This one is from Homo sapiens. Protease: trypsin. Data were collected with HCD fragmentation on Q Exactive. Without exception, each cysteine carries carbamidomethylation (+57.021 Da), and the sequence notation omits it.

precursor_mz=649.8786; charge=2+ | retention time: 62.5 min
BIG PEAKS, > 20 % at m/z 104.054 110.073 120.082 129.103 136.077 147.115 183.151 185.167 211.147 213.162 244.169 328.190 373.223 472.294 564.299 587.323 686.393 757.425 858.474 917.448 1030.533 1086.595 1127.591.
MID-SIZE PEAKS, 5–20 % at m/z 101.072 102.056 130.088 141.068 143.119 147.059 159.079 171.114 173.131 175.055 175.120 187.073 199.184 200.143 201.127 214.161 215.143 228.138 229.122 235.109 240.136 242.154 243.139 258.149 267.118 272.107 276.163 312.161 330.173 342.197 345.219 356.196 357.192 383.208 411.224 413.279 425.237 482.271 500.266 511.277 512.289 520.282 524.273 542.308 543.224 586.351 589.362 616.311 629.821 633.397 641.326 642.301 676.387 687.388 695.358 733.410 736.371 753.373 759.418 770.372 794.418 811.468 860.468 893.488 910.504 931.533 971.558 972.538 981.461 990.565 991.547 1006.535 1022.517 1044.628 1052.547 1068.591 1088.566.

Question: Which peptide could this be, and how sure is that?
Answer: LVDLTAVDVPTR
Confidence: 99%

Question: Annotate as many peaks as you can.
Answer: a2 (185.167); b3 (328.190); y8 (858.474); y10 (1086.595); y4 (472.294); y7 (757.425); b2 (213.162); y6 (686.393); y5 (587.323); y3 (373.223); y9 (971.558); y1 (175.120); y3-NH3 (356.196); y10-H2O (1068.591); y2 (276.163); VDVP internal (411.224)

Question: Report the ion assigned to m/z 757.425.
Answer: At m/z 757.425 the ion is y7, which denotes the last 7 residues (AVDVPTR), charge 1+.